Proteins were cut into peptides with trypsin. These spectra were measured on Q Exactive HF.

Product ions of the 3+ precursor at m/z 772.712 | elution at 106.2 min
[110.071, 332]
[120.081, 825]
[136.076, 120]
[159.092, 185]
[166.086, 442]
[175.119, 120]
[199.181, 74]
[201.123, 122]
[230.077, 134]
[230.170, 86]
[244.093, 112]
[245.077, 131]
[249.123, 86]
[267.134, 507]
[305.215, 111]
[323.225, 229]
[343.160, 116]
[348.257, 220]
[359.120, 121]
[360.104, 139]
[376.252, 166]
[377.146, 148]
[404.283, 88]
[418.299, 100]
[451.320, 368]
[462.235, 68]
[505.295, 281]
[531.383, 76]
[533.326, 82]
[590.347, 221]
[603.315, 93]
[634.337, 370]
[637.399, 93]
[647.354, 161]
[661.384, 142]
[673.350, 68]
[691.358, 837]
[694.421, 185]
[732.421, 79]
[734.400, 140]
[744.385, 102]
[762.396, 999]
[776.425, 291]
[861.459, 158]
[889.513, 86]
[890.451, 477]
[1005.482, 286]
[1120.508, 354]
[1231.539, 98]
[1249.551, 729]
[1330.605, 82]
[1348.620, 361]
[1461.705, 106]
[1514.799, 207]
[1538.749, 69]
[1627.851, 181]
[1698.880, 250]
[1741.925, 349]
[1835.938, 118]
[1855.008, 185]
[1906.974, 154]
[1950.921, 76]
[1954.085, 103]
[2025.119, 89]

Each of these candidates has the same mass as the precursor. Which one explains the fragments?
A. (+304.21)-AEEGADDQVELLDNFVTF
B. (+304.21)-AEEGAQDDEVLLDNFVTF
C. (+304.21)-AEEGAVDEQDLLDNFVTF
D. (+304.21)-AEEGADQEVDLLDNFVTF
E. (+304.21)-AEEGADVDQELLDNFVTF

B: (+304.21)-AEEGAQDDEVLLDNFVTF. Ion matches (b and y): 11 for A, 14 for B, 11 for C, 11 for D and 10 for E.

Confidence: very strong, 99%
Assignments:
y1 166.09
y2 267.13
b1 376.25
b2 505.30
b3 634.34
b4 691.36
b5 762.40
b6 890.45
b7 1005.48
b8 1120.51
b9 1249.55
b10 1348.62
b11 1461.71
b15 1950.92
y2-H2O 249.12
b4-H2O 673.35
b5-H2O 744.39
b9-H2O 1231.54
b10-H2O 1330.61
a1 348.26
a5 734.40
internal-VT 201.12
internal-DN 230.08
internal-QD 244.09
internal-DE 245.08
internal-LDN 343.16
internal-QDD 359.12
internal-DDE 360.10
internal-DNF 377.15
internal-NFVT 462.24
imm F 120.08
tag ion 305.22